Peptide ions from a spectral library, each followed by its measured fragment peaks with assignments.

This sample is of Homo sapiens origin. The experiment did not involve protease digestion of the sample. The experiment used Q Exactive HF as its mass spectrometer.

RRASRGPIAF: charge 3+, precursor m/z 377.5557
  84.0811|7
  86.0967|27 "imm L/I"
  90.0553|5
  97.4951|3
  99.7288|3
  100.6478|3
  110.0708|4
  112.0870|5 "imm R-NH3"
  112.6855|3
  117.0546|4
  120.0807|99 "imm F"
  127.0502|5
  127.0862|4
  129.1024|6
  131.0478|3
  149.0589|4
  155.0810|4
  157.1080|9 "b2++"
  161.9618|4
  166.0722|6
  166.0858|88 "y1"
  182.0786|4
  183.1488|8
  190.4511|3
  211.1065|15
  216.0315|4
  219.9647|8
  223.8056|3
  228.8048|3
  237.1215|18 "y2"
  245.0675|4
  261.1552|11
  262.0362|9
  263.0784|9
  265.8932|5
  267.4929|3
  278.8618|4
  282.8988|9
  283.8429|8
  289.4881|6
  289.5186|78
  293.1823|6
  298.5215|10
  298.8514|21
  300.9084|6
  301.0434|4
  304.8514|10
  305.6785|5 "b5-NH3++"
  313.1990|22
  314.1934|5 "b5++"
  320.1919|5
  322.5287|12
  328.5328|100
  334.1900|58 "b6-NH3++"
  340.5329|19
  343.2045|4
  345.8726|4
  347.0463|4
  358.8775|4
  359.0648|9
  360.0031|4
  365.2158|5
  382.2199|4 "b7-H2O++"
  382.7153|23 "b7-NH3++"
  391.2303|9 "b7++"
  395.7378|4
  404.2497|4
  412.7618|9
  416.7469|5
  425.2603|69
  433.7737|35
  438.7665|6 "b8-H2O++"
  439.2587|41 "b8-NH3++"
  447.7726|14 "b8++"
  453.2694|5 "b4-H2O"
  453.7675|5
  460.7779|22
  462.7710|7
  469.2920|14
  474.7777|19 "b9-NH3++"
  483.2889|10 "b9++"
  484.2822|8
  536.3065|5
  557.3157|11
  650.3522|6
  1133.5829|4
Match confidence: 0.98

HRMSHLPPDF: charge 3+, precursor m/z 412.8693
  86.0966|45 "imm L/I"
  88.7738|3
  98.9844|3
  99.0808|4
  107.0490|5
  110.0713|23 "imm H"
  112.0506|4
  115.0861|4
  116.0704|7
  120.0806|100 "imm F"
  121.0282|6
  123.1172|5
  126.0547|3
  129.1020|30
  130.0857|3
  133.9850|3
  136.0763|5
  149.0592|5
  166.0857|45 "y1"
  171.8953|3
  175.1189|4
  183.1485|3
  196.0593|4
  210.0858|3
  212.1647|3
  213.0866|10 "internal PD"
  213.1219|7
  218.0414|3
  226.8983|3
  229.1170|3
  237.8492|3
  238.1540|7
  257.0319|4
  294.1638|3 "b2"
  302.1478|5
  310.1385|43 "internal PPD"
  311.1548|31
  311.2075|3
  325.1520|24 "b5++"
  348.8712|4
  367.6945|13
  369.7610|4
  381.6949|20 "b6++"
  396.0391|5
  469.7872|5
  512.2342|4 "b4"
  529.2665|3
  534.1465|3
  547.7891|4
  580.3217|3
  621.2978|6 "a5"
  649.2988|24 "b5"
  720.8275|3
  734.3813|16 "a6"
  762.3768|12 "b6"
  771.5338|3
  938.1277|3
  968.0110|3
Match confidence: 0.98